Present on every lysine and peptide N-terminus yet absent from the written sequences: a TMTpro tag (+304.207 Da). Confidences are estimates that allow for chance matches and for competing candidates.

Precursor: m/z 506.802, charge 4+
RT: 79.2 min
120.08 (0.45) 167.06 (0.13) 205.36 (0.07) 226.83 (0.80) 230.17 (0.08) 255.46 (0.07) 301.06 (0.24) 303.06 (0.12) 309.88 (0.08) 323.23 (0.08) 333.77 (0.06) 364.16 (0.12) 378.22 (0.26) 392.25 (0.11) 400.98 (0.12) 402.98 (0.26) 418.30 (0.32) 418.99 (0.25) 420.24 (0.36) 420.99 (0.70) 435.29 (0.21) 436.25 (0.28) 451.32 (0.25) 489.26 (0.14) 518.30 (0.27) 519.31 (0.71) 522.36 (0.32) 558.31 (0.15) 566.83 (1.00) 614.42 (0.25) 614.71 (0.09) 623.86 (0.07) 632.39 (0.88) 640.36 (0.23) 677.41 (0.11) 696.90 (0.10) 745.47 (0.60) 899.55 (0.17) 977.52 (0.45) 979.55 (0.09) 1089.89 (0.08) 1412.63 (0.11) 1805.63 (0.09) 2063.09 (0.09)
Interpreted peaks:
120.08 immonium F
378.22 y7 3+
392.25 a1
420.24 b1
451.32 y1
518.30 y6 2+
519.31 b2
558.31 y7-NH3 2+
566.83 y7 2+
632.39 b3
640.36 y8 2+
677.41 y3
696.90 y9 2+
745.47 b4
Peptide: DVILFPAMRPQ[Deamidated]K, 95%
Modified residues: deamidation on Q11
Molecular formula: C81[13C]14H156N18[15N]4O23S
Calculated mass: 2023.1785 Da
Matched intensity: 48%
Order not shown by the fragments: A7-R9, P10-Q11

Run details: Digested with trypsin. Mass spectrometer: Orbitrap Fusion Lumos.